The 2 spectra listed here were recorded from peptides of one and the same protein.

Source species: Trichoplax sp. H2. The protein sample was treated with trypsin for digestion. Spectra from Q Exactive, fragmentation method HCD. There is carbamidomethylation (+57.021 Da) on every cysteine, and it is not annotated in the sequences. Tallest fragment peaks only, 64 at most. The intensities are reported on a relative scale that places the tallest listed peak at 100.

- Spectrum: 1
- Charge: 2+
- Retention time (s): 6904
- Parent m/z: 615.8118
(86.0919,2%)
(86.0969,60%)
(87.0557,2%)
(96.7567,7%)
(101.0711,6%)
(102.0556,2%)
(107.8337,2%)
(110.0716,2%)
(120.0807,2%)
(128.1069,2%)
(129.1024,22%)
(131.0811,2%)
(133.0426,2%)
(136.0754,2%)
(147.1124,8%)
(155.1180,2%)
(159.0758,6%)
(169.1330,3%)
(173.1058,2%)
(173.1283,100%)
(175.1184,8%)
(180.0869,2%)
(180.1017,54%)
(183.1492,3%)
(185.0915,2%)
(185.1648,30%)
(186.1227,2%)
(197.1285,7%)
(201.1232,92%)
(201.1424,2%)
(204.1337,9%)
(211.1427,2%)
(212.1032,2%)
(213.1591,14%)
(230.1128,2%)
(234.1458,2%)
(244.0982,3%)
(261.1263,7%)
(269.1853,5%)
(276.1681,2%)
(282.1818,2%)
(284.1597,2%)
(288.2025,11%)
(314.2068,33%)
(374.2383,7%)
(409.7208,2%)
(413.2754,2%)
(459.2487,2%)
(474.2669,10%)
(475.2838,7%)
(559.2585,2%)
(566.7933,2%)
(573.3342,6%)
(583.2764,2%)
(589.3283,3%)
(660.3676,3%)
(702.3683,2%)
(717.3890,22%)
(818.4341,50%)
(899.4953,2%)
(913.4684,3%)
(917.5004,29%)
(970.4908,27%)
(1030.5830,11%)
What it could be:
- LM(+15.99)GPNEVGELR	99%
Peak labels: 175.1184 (y1); 288.2025 (y2); 474.2669 (y4); 573.3342 (y5); 702.3683 (y6); 913.4684 (y8); 970.4908 (y9); 261.1263 (b2); 197.1285 (b2-CH4SO); 86.0969 (Imm-L/I); 87.0557 (Imm-N); 102.0556 (Imm-E)

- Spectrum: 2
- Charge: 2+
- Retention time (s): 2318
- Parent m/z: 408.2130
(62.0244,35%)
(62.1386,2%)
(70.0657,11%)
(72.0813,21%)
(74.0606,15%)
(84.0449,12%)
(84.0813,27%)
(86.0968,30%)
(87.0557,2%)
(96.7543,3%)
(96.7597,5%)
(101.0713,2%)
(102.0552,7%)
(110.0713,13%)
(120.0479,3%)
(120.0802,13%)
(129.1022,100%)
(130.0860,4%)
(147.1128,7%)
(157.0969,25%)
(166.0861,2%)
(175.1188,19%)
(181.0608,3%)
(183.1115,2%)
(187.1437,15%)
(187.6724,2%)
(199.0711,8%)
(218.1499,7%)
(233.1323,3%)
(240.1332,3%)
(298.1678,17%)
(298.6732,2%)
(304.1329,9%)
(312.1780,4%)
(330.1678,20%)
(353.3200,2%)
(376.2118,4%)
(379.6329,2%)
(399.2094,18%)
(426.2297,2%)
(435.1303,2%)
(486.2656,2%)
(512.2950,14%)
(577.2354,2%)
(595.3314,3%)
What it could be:
- GVM(+15.99)LSHR	99%
Peak labels: 175.1188 (y1); 312.1780 (y2); 399.2094 (y3); 512.2950 (y4); 330.1678 (y5^2+); 157.0969 (b2); 304.1329 (b3); 595.3314 (y5-CH4SO); 298.1678 (y5-CH4SO^2+); 240.1332 (b3-CH4SO); 129.1022 (a2); 376.2118 (precursor-CH4SO^2+); 72.0813 (Imm-V); 86.0968 (Imm-L/I); 110.0713 (Imm-H)

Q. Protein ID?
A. 4-coumarate--CoA ligase (TRIADDRAFT_37979, B3S1W0, Trichoplax adhaerens).

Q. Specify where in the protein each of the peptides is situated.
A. GVMLSHR (142-148), LMGPNEVGELR (317-327).

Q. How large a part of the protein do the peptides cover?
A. Coverage by residue: 18 of 478 (4%).